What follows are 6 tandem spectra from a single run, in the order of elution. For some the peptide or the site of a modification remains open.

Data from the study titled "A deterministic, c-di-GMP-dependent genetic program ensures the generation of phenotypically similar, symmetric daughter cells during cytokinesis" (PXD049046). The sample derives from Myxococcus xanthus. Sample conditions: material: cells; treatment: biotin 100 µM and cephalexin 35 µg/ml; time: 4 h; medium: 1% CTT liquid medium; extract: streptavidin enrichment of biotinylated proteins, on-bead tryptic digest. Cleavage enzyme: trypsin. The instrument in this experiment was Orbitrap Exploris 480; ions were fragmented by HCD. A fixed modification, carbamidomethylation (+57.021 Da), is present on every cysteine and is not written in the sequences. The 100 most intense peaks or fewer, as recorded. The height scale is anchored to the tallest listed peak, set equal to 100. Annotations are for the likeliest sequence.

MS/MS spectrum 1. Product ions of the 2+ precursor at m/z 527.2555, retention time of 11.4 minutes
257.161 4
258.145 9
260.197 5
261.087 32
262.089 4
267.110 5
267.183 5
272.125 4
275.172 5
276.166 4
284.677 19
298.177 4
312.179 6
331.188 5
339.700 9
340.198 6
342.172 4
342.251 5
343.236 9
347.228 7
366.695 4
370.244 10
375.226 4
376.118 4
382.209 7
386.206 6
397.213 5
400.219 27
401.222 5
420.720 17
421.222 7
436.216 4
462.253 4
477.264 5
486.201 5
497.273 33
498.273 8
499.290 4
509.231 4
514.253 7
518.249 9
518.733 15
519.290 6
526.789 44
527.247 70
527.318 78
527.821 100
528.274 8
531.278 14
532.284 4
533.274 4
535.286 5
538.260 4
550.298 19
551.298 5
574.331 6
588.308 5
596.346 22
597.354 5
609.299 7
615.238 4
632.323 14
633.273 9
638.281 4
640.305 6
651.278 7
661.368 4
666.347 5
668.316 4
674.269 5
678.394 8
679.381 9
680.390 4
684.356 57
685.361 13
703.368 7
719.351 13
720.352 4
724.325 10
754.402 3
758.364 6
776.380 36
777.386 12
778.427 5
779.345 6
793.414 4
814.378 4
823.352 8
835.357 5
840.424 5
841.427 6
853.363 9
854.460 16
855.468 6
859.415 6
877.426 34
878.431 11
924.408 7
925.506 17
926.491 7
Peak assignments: 275.172 = y2 +QK, 550.298 = y4 +FQ, 678.394 = y5 +K, 339.700 = y5^2, 793.414 = y6 +D, 397.213 = y6^2, 261.087 = b2 +YN[-17.0265], 376.118 = b3 +D, 651.278 = b5 +KF, 779.345 = b6 +Q, 257.161 = y2-H2O, 258.145 = y2-NH3, 386.206 = y3-NH3, 532.284 = y4-H2O, 533.274 = y4-NH3, 661.368 = y5-NH3, 331.188 = y5-NH3^2, 486.201 = b4-H2O, 633.273 = b5-H2O, 518.249 = precursor-H2O^2, 262.089 = b2+i, 551.298 = y4+i
Leading candidate: YN[-17.0265]DKFQQK, probability 45%

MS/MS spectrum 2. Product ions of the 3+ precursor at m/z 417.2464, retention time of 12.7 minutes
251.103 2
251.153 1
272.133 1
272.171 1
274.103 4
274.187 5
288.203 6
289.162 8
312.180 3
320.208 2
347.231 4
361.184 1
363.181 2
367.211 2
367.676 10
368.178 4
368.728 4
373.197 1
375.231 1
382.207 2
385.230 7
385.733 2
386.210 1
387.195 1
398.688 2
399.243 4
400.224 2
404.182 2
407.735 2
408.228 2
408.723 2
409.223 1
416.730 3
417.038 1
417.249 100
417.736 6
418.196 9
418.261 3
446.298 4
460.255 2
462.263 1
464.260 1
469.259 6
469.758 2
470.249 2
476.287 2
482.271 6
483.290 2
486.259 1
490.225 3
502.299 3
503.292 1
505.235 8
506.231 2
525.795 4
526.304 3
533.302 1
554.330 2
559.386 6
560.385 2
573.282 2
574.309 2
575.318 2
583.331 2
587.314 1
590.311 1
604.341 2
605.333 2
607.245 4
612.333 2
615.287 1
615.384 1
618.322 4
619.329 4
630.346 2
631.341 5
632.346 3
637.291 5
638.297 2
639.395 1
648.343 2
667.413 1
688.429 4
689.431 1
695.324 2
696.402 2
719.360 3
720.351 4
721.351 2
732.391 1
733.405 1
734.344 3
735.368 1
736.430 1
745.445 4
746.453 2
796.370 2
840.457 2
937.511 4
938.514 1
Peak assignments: 482.271 = y4, 696.402 = y6 +IT, 840.457 = y8 +GS, 937.511 = y9 +P, 469.259 = y9^2, 533.302 = y10^2 +K, 554.330 = b6, 667.413 = b7 +I, 367.211 = y3-H2O, 464.260 = y4-H2O, 460.255 = y9-H2O^2, 417.249 = precursor^3, 469.758 = y9^2+i, 938.514 = y9+i
Leading candidate: LAKPGSITPHTK, probability 90%
Calculated monoisotopic mass: 1248.7190 Da
Matched intensity: 35%
Cleavages seen: 6 of 11

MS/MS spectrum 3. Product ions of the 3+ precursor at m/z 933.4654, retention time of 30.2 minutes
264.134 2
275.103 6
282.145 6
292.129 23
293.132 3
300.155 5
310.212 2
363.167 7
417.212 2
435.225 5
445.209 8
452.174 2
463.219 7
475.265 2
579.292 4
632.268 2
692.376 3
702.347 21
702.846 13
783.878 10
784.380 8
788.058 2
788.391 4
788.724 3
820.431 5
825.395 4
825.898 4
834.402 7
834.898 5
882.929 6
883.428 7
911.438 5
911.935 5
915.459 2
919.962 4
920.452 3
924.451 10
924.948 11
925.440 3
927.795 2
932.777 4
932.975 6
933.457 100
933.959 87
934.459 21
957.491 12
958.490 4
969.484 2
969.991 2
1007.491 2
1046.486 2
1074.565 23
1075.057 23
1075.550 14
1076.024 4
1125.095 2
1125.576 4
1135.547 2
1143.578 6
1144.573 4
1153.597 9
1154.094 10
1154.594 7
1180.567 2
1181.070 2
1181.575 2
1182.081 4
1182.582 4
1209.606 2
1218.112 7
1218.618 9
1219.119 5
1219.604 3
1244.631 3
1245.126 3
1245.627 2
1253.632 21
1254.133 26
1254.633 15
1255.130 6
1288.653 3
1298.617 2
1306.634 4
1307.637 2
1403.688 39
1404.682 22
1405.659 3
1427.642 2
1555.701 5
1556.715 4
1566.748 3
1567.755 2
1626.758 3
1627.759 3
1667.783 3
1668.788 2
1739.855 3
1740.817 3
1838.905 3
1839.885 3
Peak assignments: 475.265 = y4, 417.212 = y7^2 +SRD, 1135.547 = y11, 1298.617 = y12 +Y, 1427.642 = y13 +E, 1555.701 = y15 +GA, 1626.758 = y16 +A, 1739.855 = y17 +L, 1838.905 = y18 +V, 919.962 = y18^2, 969.484 = y19^2 +V, 1074.565 = y21^2 +PL, 1125.095 = y22^2 +T, 1153.597 = y23^2 +G, 1218.112 = y24^2 +E, 1253.632 = y25^2 +A, 292.129 = b2 +YQ, 363.167 = b3 +A, 911.438 = y18-NH3^2, 1209.606 = y24-NH3^2, 1244.631 = y25-H2O^2, 275.103 = b2-NH3, 632.268 = b6-H2O, 264.134 = a2, 310.212 = int. PLV, 293.132 = b2+i, 911.935 = y18-NH3^2+i, 969.991 = y19^2+i, 1154.094 = y23^2+i, 1154.594 = y23^2+2i, 1218.618 = y24^2+i, 1219.119 = y24^2+2i, 1245.126 = y25-H2O^2+i, 1245.627 = y25-H2O^2+2i, 1254.133 = y25^2+i, 1254.633 = y25^2+2i, 1255.130 = y25^2+3i, 1556.715 = y15+i, 1627.759 = y16+i
Leading candidate: YQAEGTPLVVLAGAEYGTGSSRDWAAK picked at isotope +1, probability 99%
Calculated monoisotopic mass: 2796.3719 Da
Matched intensity: 30%
Cleavages seen: 15 of 26

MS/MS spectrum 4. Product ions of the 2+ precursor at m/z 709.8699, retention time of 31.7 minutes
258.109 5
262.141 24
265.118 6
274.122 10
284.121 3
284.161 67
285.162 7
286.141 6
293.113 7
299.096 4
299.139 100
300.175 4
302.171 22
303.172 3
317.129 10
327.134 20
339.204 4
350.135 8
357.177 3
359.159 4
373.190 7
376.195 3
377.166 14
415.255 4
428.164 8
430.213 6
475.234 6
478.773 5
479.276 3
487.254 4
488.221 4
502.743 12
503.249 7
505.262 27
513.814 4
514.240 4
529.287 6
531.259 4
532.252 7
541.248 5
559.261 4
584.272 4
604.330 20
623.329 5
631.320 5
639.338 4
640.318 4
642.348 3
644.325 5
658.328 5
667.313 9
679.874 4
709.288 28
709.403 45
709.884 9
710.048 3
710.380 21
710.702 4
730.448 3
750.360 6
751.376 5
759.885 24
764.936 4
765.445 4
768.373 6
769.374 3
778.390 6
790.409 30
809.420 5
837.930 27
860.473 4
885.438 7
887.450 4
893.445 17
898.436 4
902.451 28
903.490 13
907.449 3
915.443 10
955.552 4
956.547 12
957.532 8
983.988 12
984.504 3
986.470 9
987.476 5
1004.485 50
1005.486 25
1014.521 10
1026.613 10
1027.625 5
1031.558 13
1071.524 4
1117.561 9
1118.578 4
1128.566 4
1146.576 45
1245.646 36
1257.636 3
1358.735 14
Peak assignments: 475.234 = y4, 532.252 = y5 +G, 631.320 = y6 +V, 778.390 = y7 +F, 1004.485 = y9 +PE, 502.743 = y9^2, 1117.561 = y10 +L, 302.171 = b3 +STI, 415.255 = b4 +L, 514.240 = y5-H2O, 986.470 = y9-H2O, 284.161 = b3-H2O, 487.254 = int. LPEF, 285.162 = b3-H2O+i, 303.172 = b3+i, 503.249 = y9^2+i, 987.476 = y9-H2O+i, 1005.486 = y9+i
Leading candidate: STILPEFVGHTFA, probability 99%
Calculated monoisotopic mass: 1417.7242 Da
Matched intensity: 22%
Cleavages seen: 6 of 12

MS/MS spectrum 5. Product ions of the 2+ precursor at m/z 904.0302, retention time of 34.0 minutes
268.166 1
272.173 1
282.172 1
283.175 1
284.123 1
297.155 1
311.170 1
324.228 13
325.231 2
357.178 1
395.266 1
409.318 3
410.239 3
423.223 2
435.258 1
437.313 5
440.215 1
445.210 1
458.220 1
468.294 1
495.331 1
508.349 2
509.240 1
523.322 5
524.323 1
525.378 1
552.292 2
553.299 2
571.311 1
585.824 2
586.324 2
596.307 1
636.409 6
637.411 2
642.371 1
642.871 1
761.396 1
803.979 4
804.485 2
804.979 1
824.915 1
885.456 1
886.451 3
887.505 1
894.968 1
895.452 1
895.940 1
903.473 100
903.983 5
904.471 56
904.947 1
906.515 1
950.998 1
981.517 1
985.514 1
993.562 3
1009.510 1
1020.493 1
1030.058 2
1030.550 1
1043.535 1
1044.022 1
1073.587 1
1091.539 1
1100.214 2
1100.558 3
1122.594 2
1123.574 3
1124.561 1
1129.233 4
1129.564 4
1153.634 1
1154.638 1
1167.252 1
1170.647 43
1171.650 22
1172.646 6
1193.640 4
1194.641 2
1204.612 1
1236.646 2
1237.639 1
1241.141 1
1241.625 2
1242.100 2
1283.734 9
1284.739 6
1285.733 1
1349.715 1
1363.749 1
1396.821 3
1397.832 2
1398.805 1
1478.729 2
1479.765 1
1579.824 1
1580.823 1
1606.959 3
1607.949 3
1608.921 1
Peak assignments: 1073.587 = y10, 1170.647 = y11 +P, 585.824 = y11^2, 1283.734 = y12 +L, 642.371 = y12^2, 1396.821 = y13 +L, 1606.959 = y15 +PL, 803.979 = y15^2, 297.155 = b3 +AQP, 410.239 = b4 +L, 523.322 = b5 +L, 636.409 = b6 +L, 435.258 = y8-H2O^2, 1153.634 = y11-NH3, 495.331 = a5, 268.166 = int. LPG, 284.123 = int. PGE, 324.228 = int. PLL, 437.313 = int. PLLL, 325.231 = int. PLL+i, 524.323 = b5+i, 586.324 = y11^2+i, 637.411 = b6+i, 642.871 = y12^2+i, 804.485 = y15^2+i, 1154.638 = y11-NH3+i, 1171.650 = y11+i, 1172.646 = y11+2i, 1284.739 = y12+i, 1285.733 = y12+2i, 1397.832 = y13+i, 1607.949 = y15+i
Leading candidate: AQPLLLPGEIQSLSIAR picked at isotope +1, probability 85%
Calculated monoisotopic mass: 1805.0411 Da
Matched intensity: 38%
Cleavages seen: 6 of 16

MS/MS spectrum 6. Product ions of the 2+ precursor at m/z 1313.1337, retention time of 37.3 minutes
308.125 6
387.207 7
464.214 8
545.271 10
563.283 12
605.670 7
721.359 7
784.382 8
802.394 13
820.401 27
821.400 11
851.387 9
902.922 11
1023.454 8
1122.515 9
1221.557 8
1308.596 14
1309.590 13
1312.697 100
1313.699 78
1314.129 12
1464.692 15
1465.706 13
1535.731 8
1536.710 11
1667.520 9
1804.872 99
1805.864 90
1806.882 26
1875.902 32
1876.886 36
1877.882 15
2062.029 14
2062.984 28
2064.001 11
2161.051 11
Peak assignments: 851.387 = y7, 1122.515 = y10 +VGD, 1221.557 = y11 +V, 1308.596 = y12 +S, 1464.692 = y14 +GV, 1535.731 = y15 +A, 1804.872 = y18 +PTA, 902.922 = y18^2, 1875.902 = y19 +A, 2161.051 = y21 +VW, 464.214 = b5, 563.283 = b6 +V, 820.401 = b8 +WA, 545.271 = b6-H2O, 802.394 = b8-H2O, 821.400 = b8+i, 1309.590 = y12+i, 1465.706 = y14+i, 1805.864 = y18+i, 1806.882 = y18+2i
Leading candidate: GTSFAVWAPTAAGVSVVGDFNGWDGR picked at isotope +1, probability 90%
Calculated monoisotopic mass: 2623.2455 Da
Matched intensity: 55%
Cleavages seen: 10 of 25